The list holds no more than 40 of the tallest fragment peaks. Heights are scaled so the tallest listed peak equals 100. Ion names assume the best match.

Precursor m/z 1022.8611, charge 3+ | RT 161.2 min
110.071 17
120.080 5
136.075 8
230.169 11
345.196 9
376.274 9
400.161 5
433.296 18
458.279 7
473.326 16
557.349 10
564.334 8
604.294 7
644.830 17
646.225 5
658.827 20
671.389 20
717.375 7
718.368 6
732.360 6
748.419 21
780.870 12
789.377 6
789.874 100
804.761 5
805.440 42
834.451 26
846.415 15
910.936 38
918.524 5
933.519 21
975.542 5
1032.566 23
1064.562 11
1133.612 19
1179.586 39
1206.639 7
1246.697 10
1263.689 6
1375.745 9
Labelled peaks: 376.274 y1; 433.296 y2; 564.334 y3; 748.419 y5; 805.440 y6; 918.524 y7; 975.542 y8; 1032.566 y9; 1133.612 y10; 1246.697 y11; 1375.745 y12; 345.196 b1; 458.279 b2; 557.349 b3; 671.389 b4; 834.451 b5; 933.519 b6; 1064.562 b7; 1179.586 b8; 658.827 b9(2+); 732.360 b10(2+); 789.874 b11(2+); 846.415 b12(2+); 910.936 b13(2+); 780.870 b11-H2O(2+); 400.161 int. DHF; 110.071 H immonium; 120.080 F immonium; 136.075 Y immonium; 230.169 tag ion
Proposed peptide: (tmt)-DIVNYVMDHFDIEITGGLGPSMGK(tmt) (99%)
Modified residues: a TMT 6/10/11-plex tag on the N-terminus and a TMT 6/10/11-plex tag on K24 | Chemical formula: C131[13C]8H218N30[15N]2O41S2 | Calculated monoisotopic mass: 3065.5608 Da | Mass error: +0.2 ppm | Intensity explained: 87% | Cleavages seen: 22 of 23 | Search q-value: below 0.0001 | Protein: Alanine--glyoxylate aminotransferase (AGXT, P41689) | Residues: 356-379 | Taxon: Felis catus | Precursor neutral mass: 3065.561 Da | Residues the ladder does not order: P20-S21

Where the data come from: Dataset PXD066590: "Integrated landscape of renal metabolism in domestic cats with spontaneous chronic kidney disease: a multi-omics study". The sample was sourced from Felis catus. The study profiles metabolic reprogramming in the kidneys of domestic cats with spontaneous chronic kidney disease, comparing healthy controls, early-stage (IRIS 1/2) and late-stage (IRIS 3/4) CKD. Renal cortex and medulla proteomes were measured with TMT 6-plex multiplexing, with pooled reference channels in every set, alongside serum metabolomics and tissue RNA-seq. Experimental condition: material: kidney cortex. Protease used: trypsin. The instrument used was Orbitrap Fusion Lumos.